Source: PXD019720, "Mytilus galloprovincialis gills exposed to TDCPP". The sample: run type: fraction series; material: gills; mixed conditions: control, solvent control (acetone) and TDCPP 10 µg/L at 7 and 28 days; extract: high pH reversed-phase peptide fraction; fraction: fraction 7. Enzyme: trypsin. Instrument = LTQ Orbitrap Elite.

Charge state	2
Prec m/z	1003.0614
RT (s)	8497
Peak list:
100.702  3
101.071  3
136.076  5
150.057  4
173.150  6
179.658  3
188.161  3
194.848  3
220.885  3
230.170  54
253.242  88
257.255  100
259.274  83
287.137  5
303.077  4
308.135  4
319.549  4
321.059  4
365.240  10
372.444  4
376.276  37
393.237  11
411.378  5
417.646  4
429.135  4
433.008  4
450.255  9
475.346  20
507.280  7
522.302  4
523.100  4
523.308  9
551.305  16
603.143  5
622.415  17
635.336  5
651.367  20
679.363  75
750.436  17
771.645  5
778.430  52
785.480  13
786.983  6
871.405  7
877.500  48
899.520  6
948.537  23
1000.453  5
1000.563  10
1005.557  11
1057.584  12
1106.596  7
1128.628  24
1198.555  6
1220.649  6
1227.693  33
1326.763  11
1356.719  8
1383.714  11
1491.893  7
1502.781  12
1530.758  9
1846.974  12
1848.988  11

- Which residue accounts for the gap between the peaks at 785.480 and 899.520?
  Gap 114.040: asparagine (N), residue mass 114.043.

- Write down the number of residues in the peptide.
  The peptide is 14 residues long.

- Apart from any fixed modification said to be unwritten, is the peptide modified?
  Yes. What should be reported: a TMT 6/10/11-plex tag on the N-terminus and a TMT 6/10/11-plex tag on K14.

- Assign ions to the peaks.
  y1 376.28, y2 475.35, y3 622.42, y4 785.48, y5 899.52, y6 1000.56, y7 1057.58, y8 1128.63, y9 1227.69, y10 1326.76, b1 393.24, b2 450.26, b3 551.31, b4 679.36, b5 778.43, b6 877.50, b7 948.54, b8 1005.56, b9 1106.60, b10 1220.65, b11 1383.71, a1 365.24, a3 523.31, a4 651.37, a5 750.44, internal-GTQ 287.14, Q immonium 101.07, Y immonium 136.08, intact tag 230.17

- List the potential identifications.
  [+229.1629]-YGTQVVAGTNYFVK[+229.1629]
Chance of being right: 99%

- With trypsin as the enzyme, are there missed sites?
  There are none.

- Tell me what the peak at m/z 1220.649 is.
  m/z 1220.649 is b10: the first 10 residues (YGTQVVAGTN), charge 1+.

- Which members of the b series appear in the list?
  b1, b2, b3, b4, b5, b6, b7, b8, b9, b10 and b11.

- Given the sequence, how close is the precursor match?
  Calculated m/z: 1003.0616; error: -0.2 ppm.